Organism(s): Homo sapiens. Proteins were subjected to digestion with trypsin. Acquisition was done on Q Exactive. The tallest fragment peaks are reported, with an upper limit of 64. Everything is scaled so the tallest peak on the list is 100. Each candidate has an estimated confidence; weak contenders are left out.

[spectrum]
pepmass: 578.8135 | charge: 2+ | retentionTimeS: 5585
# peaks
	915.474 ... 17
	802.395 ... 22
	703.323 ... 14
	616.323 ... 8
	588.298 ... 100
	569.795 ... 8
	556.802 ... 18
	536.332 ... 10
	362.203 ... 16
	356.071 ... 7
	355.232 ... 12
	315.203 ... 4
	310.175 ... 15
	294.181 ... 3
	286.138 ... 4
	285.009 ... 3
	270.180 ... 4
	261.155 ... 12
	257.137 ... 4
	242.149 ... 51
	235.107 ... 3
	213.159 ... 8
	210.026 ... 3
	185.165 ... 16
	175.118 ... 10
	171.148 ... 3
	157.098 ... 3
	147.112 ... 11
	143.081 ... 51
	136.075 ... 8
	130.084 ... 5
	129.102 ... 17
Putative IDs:
* [Carbamyl]-VVIVDPETNK (85%)
Mods: carbamylation on the N-terminus
Formula: C50H85N13O18
Theoretical neutral mass: 1155.6136 Da
Share of listed intensity explained: 76%
Bond coverage: 8 of 9
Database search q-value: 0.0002
From protein: Desmoplakin (DSP, P15924)
Location: 2466-2475
Species: Homo sapiens
Observed mass: 1155.612 Da
Peak labels:
y5	588.30
b2	242.15
b1	143.08
y7	802.40
y1-H2O	129.10
y8	915.47
y3	362.20
internal-VI-CO	185.17
y6	703.32
b3	355.23
y2	261.16
y1	147.11
internal-VI	213.16
y1-NH3	130.08
y5-NH3^2	286.14